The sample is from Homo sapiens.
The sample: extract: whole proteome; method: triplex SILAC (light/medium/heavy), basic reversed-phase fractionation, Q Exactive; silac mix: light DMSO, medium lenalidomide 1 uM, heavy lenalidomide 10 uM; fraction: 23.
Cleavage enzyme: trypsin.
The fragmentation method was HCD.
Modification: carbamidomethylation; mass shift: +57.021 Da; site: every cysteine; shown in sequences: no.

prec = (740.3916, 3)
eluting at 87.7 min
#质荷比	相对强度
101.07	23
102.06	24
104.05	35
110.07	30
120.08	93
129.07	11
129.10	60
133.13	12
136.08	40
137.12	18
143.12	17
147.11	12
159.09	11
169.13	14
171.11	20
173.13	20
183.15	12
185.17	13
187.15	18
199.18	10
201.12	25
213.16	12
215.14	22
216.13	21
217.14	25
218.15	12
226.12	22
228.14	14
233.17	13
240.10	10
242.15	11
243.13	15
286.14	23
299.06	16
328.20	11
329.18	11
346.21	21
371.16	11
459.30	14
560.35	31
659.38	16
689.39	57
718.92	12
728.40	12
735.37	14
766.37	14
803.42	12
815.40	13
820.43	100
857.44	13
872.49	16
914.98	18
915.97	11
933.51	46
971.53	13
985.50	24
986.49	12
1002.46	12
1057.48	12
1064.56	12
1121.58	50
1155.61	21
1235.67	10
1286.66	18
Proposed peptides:
* SKVGELNEQLGMLMETIQAK: high
PTMs: none
Calculated mass: 2218.1337 Da
Mass error: +8.7 ppm
Intensity explained: 51%
From protein: TBC1 domain family member 2B (TBC1D2B, Q9UPU7)
Neutral mass: 2218.153 Da
Identified fragments: 820.43 = y7 | 129.10 = y1-H2O | 689.39 = y6 | 1121.58 = y10 | 933.51 = y8 | 104.05 = immonium M | 560.35 = y5 | 201.12 = y2-NH3 | 102.06 = immonium E | 985.50 = b9 | 286.14 = int VGE | 101.07 = immonium Q | 216.13 = b2 | 346.21 = y3 | 1155.61 = b11 | 1286.66 = b12 | 459.30 = y4 | 857.44 = b8 | 803.42 = y14 2+ | 147.11 = y1 | 1064.56 = y9 | 728.40 = b7 | 218.15 = y2 | 915.97 = y16-NH3 2+ | 329.18 = y3-NH3 | 328.20 = y3-H2O